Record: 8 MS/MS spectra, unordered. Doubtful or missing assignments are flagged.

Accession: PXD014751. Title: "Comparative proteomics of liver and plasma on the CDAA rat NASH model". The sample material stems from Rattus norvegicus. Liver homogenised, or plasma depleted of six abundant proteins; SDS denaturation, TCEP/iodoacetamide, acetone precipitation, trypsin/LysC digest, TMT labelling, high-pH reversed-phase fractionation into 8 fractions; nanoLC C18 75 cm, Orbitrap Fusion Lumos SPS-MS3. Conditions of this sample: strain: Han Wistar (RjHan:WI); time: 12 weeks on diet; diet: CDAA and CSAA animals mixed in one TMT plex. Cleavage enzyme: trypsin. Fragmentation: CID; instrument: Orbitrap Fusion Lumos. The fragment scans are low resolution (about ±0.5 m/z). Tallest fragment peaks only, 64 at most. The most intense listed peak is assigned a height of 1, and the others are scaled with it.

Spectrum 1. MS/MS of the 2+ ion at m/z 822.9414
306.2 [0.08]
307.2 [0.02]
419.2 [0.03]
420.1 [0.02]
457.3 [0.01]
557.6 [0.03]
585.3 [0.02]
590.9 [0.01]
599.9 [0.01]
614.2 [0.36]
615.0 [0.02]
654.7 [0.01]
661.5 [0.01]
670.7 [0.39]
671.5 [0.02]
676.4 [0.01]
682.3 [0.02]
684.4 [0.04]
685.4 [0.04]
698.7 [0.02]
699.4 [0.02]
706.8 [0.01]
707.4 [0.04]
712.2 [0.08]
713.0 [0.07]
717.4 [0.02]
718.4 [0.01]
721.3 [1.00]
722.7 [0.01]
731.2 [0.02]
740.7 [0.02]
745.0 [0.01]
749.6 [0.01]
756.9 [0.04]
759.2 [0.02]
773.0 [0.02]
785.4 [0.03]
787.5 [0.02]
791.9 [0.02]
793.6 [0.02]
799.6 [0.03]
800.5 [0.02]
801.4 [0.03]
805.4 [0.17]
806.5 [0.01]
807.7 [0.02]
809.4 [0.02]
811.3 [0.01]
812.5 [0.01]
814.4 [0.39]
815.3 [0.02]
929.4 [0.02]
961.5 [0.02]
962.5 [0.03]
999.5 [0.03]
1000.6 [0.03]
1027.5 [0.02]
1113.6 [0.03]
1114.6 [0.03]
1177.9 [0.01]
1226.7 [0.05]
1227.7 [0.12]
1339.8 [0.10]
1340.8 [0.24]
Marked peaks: 306.2 = y2 +TW | 419.2 = y3 +L | 684.4 = b4 | 799.6 = b5 +D | 999.5 = b7 +EA | 1113.6 = b8 +N | 1226.7 = b9 +L | 1339.8 = b10 +L | 699.4 = y6-H2O | 814.4 = parent-H2O++ | 800.5 = b5 isotope
Peptide: [TMT6plex]-NIQVDEANLLTW
Match confidence: high
Lower-ranked matches: n/a
PTMs: a TMT 6/10/11-plex tag on the N-terminus
Source protein: Ubiquitin-conjugating enzyme E2L 3 (Ube2l3, A0ABK0LLL1)

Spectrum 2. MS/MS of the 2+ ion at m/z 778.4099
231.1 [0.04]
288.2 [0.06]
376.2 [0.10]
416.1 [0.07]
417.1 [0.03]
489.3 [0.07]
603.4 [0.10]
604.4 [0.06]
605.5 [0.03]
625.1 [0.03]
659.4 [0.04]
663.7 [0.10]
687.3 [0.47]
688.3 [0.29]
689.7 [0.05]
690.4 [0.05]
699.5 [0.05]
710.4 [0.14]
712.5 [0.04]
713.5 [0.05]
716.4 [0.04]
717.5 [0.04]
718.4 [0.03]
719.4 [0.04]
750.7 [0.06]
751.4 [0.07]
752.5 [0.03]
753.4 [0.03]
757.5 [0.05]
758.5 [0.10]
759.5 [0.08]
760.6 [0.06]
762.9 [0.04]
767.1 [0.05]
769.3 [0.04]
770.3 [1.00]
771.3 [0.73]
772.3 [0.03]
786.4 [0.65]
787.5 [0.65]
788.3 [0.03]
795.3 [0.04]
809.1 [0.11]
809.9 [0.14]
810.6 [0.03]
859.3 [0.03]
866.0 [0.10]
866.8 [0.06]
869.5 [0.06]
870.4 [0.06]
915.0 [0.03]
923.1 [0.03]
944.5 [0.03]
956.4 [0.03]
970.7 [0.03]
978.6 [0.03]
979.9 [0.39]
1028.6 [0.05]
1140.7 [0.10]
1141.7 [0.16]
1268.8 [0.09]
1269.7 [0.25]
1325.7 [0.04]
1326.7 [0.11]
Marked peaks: 231.1 = y2 +PD | 288.2 = y3 +G | 416.1 = y4 +Q | 770.3 = y8 | 869.5 = y9 +V | 1269.7 = y13 | 687.3 = b5 | 786.4 = b6 +V | 1140.7 = b10 | 1268.8 = b11 +Q | 1325.7 = b12 +G | 753.4 = y8-NH3 | 659.4 = a5 | 758.5 = a6
Peptide: [TMT6plex]-GLGTEVPGSLQGPD
Match confidence: medium
Lower-ranked matches: n/a

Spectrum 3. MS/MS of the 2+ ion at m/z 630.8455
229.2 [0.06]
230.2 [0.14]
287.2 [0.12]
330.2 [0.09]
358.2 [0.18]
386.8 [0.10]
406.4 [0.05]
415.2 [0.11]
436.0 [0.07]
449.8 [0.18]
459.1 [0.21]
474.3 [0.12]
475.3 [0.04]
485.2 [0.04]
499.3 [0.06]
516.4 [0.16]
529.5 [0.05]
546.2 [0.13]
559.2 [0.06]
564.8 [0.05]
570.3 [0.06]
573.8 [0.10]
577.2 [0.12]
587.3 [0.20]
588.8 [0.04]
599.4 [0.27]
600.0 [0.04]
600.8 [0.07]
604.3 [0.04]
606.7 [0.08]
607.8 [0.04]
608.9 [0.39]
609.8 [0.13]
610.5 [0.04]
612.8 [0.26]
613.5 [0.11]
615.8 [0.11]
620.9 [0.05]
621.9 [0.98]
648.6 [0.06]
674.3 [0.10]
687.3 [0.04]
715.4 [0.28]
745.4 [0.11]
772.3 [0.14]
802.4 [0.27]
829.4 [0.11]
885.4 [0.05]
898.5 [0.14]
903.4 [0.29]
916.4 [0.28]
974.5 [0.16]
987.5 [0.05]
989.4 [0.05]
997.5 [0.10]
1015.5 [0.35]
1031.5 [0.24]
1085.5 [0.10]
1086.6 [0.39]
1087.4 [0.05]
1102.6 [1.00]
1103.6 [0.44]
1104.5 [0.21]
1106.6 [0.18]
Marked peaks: 546.2 = y6 | 674.3 = y7 +Q | 745.4 = y8 +A | 802.4 = y9 +G | 903.4 = y10 +T | 974.5 = y11 +A | 287.2 = b1 +[TMT6plex]-G | 358.2 = b2 +A | 516.4 = b4 +TG | 587.3 = b5 +A | 715.4 = b6 +Q | 772.3 = b7 +G | 829.4 = b8 +G | 916.4 = b9 +S | 1015.5 = b10 +V | 1086.6 = b11 +A | 229.2 = y2-NH3 | 415.2 = y4-NH3 | 885.4 = y10-H2O | 570.3 = b5-NH3 | 898.5 = b9-H2O | 997.5 = b10-H2O | 330.2 = a2 | 687.3 = a6 | 987.5 = a10 | 621.9 = parent-H2O++ | 1087.4 = b11 isotope
Peptide: [TMT6plex]-GATGAQGGSVAR
Match confidence: high
Lower-ranked matches: n/a
PTMs: a TMT 6/10/11-plex tag on the N-terminus

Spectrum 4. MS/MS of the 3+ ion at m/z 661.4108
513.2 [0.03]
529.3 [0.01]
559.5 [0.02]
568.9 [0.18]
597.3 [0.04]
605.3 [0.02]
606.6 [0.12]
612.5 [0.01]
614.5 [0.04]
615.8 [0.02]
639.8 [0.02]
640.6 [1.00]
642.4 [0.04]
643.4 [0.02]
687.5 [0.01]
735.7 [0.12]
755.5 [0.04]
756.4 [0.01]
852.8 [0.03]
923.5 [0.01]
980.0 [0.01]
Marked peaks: 513.2 = y4 | 614.5 = y8++ | 529.3 = b3 +[TMT6plex]-EAV | 642.4 = b4 +I | 755.5 = b5 +L | 735.7 = b9++ | 852.8 = b11++ +PH | 568.9 = b11+++ | 606.6 = b12+++ +L | 643.4 = b4 isotope | 756.4 = b5 isotope
Peptide: [TMT6plex]-EAVILPIK[TMT6plex]FPHLF
Match confidence: fairly high
Lower-ranked matches: n/a
PTMs: a TMT 6/10/11-plex tag on the N-terminus and a TMT 6/10/11-plex tag on K8

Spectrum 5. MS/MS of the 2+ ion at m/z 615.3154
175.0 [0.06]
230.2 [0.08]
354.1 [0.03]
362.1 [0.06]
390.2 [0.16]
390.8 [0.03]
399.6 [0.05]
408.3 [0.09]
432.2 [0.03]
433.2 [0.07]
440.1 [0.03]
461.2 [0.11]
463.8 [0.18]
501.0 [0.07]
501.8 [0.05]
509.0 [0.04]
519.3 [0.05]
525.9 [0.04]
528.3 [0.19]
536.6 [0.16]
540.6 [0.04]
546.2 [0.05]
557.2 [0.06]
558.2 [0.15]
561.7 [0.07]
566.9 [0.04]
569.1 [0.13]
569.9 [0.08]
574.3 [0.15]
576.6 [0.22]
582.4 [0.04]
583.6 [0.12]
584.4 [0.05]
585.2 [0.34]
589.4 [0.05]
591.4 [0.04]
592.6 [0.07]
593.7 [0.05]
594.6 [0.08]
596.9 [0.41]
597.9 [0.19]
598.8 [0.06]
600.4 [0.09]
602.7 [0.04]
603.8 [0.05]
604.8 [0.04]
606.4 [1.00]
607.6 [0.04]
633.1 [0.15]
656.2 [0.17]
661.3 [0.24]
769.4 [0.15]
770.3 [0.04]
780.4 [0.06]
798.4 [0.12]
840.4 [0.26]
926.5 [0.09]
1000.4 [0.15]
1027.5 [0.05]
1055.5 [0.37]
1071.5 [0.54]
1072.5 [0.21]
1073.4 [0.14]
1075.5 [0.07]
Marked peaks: 175.0 = y1 +R | 432.2 = y3 +QE | 569.1 = y4 +H | 656.2 = y5 +S | 769.4 = y6 +L | 840.4 = y7 +A | 390.2 = b1 +[TMT6plex]-C[Carbamidomethyl] | 461.2 = b2 +A | 574.3 = b3 +L | 661.3 = b4 +S | 798.4 = b5 +H | 926.5 = b6 +Q | 463.8 = b6++ | 1055.5 = b7 +E | 528.3 = b7++ | 780.4 = b5-H2O | 362.1 = a1 | 433.2 = a2 | 546.2 = a3 | 1027.5 = a7 | 606.4 = parent-H2O++ | 770.3 = y6 isotope
Peptide: [TMT6plex]-C[Carbamidomethyl]ALSHQER
Match confidence: high
Lower-ranked matches: n/a
PTMs: a TMT 6/10/11-plex tag on the N-terminus and carbamidomethylation on C1

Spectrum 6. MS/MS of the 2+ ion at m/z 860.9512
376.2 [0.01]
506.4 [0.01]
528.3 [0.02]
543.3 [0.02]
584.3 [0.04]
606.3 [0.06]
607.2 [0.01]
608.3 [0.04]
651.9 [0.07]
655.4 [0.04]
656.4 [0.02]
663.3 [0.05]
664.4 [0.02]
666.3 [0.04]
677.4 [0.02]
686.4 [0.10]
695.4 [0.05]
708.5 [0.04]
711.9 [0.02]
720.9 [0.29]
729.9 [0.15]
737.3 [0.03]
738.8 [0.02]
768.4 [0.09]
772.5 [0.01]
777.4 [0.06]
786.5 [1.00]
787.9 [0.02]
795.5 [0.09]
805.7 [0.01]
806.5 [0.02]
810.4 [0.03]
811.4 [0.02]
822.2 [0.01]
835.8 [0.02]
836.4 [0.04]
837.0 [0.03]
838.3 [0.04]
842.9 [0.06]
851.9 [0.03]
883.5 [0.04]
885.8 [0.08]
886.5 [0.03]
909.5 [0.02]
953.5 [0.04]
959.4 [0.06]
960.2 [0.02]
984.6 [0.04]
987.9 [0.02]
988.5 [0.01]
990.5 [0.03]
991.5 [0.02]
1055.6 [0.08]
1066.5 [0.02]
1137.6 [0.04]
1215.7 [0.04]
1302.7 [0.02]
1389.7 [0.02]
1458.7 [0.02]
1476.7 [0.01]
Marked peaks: 506.4 = y5 | 666.3 = y6 +C[Carbamidomethyl] | 737.3 = y7 +A | 838.3 = y8 +T | 953.5 = y9 +D | 1066.5 = y10 +L | 1137.6 = y11 +A | 584.3 = b4 | 655.4 = b5 +A | 768.4 = b6 +L | 883.5 = b7 +D | 984.6 = b8 +T | 1055.6 = b9 +A | 1215.7 = b10 +C[Carbamidomethyl] | 1302.7 = b11 +S | 1389.7 = b12 +S | 1476.7 = b13 +S | 1458.7 = b13-H2O | 656.4 = b5 isotope
Peptide: [TMT6plex]-GPSIALDTAC[Carbamidomethyl]SSSLL
Match confidence: high
Lower-ranked matches: n/a
PTMs: a TMT 6/10/11-plex tag on the N-terminus and carbamidomethylation on C10
Source protein: Fatty acid synthase (Fasn, P12785)

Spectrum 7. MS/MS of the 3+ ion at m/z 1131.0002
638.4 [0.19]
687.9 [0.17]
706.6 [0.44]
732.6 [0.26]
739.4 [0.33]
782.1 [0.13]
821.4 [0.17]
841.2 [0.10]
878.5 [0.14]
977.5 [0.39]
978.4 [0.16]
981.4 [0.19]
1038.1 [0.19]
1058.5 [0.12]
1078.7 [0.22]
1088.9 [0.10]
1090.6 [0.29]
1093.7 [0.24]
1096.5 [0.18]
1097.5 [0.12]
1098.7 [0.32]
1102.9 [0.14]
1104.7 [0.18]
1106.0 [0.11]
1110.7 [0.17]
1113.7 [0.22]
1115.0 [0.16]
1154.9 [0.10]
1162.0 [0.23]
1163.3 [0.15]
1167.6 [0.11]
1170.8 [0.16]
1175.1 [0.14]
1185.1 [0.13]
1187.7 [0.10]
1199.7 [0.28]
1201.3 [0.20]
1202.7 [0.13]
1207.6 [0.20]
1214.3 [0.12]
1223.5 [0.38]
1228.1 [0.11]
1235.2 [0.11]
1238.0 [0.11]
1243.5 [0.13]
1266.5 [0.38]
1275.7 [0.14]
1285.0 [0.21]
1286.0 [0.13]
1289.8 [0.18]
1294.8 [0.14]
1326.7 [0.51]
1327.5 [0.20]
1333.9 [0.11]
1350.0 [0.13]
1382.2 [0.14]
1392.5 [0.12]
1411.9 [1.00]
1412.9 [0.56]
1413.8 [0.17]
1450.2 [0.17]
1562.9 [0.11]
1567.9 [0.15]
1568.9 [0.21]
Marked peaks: 739.4 = y7 | 1167.6 = y9 +AK[TMT6plex] | 1411.9 = y11 +PF | 706.6 = y11++ | 1567.9 = y13 +GV | 841.2 = y14++ +L | 1207.6 = y21++ | 1350.0 = y24++ +EGV | 1450.2 = y26++ +SL | 821.4 = b5 | 878.5 = b6 +G | 977.5 = b7 +V | 1562.9 = b13 | 1326.7 = b21++ | 1275.7 = b10-H2O | 1078.7 = b8 or y8-H2O | 978.4 = b7 isotope | 1412.9 = y11 isotope
Peptide: [TMT6plex]-YVSLEGVTQSVAVFLGVPFAK[TMT6plex]PPLGSLR picked at isotope +1
Match confidence: fairly high
Lower-ranked matches: n/a
PTMs: a TMT 6/10/11-plex tag on the N-terminus and a TMT 6/10/11-plex tag on K21
Source protein: Liver carboxylesterase 1F (Ces1f, Q64573)

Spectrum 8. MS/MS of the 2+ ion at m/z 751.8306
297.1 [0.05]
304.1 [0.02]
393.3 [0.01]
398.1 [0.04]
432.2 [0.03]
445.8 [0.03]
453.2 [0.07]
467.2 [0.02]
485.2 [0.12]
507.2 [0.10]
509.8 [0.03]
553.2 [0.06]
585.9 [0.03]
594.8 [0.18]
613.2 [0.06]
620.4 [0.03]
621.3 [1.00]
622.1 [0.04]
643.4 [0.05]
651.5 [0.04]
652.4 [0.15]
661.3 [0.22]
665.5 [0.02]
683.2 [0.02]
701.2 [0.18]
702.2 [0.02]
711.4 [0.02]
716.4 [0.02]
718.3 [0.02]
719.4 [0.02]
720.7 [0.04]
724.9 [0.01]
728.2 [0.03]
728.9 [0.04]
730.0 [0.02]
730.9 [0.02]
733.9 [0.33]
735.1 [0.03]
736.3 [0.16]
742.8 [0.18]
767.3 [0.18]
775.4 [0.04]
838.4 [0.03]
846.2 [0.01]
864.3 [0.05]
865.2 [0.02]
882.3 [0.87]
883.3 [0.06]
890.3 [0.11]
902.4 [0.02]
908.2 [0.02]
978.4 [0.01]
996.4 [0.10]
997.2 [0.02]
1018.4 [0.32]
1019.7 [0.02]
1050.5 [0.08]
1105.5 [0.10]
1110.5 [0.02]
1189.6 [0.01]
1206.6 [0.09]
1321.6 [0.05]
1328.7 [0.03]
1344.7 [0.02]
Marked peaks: 297.1 = y2 +DY | 398.1 = y3 +T | 485.2 = y4 +S | 613.2 = y5 +Q | 728.2 = y6 +D | 882.3 = y8 +PG | 996.4 = y9 +N | 507.2 = b2 +[TMT6plex]-NY | 621.3 = b3 +N | 775.4 = b5 +PG | 890.3 = b6 +D | 1018.4 = b7 +Q | 1105.5 = b8 +S | 1206.6 = b9 +T | 1321.6 = b10 +D | 767.3 = y7-H2O | 864.3 = y8-H2O | 978.4 = y9-H2O | 701.2 = b4-NH3 | 1189.6 = b9-NH3 | 742.8 = parent-H2O++ | 702.2 = b4-NH3 isotope | 883.3 = y8 isotope | 997.2 = y9 isotope
Peptide: [TMT6plex]-NYNPGDQSTDY
Match confidence: high
Lower-ranked matches: n/a
PTMs: a TMT 6/10/11-plex tag on the N-terminus